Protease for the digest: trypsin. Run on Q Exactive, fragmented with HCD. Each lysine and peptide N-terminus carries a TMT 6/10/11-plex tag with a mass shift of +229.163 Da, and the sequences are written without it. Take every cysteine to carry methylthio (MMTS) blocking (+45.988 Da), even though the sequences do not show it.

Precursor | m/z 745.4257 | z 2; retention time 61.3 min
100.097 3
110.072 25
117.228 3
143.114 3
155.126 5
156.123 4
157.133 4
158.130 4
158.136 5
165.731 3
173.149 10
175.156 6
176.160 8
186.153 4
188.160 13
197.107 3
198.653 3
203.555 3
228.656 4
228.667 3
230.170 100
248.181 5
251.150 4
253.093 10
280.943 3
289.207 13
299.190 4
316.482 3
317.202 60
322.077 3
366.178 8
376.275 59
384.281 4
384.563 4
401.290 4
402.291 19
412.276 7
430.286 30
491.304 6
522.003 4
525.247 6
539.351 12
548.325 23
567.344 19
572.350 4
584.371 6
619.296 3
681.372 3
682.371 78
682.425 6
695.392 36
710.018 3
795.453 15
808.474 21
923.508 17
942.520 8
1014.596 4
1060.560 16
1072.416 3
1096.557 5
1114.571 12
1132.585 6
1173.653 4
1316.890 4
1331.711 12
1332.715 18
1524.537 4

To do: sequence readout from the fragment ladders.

Precursor (2+) at m/z 745.4257: neutral mass 1488.837 Da.

With water plus a proton (19.018) as the starting point, the y ladder from the C-terminus reads:
y1 376.275: +357.257 = K(+229.16)
y2 491.304: +115.029 = D
y3 548.325: +57.021 = G
y4 695.392: +147.067 = F
y5 808.474: +113.082 = L/I
y6 923.508: +115.034 = D
y7 1060.560: +137.052 = H
y8 1173.653: +113.093 = L/I
From the final y ion to the whole peptide (MH+): 316.19 = S with the terminal +229.16

b ions read from the N-terminal end; the starting point is a proton (1.007):
b1 317.202: +316.195 = S with the terminal +229.16
b2 430.286: +113.084 = L/I
b3 567.344: +137.058 = H
b4 682.371: +115.027 = D
b5 795.453: +113.082 = L/I
b6 942.520: +147.067 = F
b8 1114.571: +172.051 = perhaps D + G (order unknown)
Remainder from the last b ion to MH+ minus water: 357.26 = K(+229.16)

SLHDIFGDK matches; calculated mass 1488.834 Da. The steps do not tell L from I, so the letters chosen there are not shown by the ladders.

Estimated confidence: firm
Annotation: 110.072: Imm-H, 230.170: tag ion, 251.150: int. LH, 253.093: int. HD, 289.207: a1, 317.202: b1, 366.178: int. LHD, 376.275: y1, 402.291: a2, 412.276: b2-H2O, 430.286: b2, 491.304: y2, 539.351: a3, 548.325: y3, 567.344: b3, 682.371: b4, 695.392: y4, 795.453: b5, 808.474: y5, 923.508: y6, 942.520: b6, 1060.560: y7, 1096.557: b8-H2O, 1114.571: b8, 1173.653: y8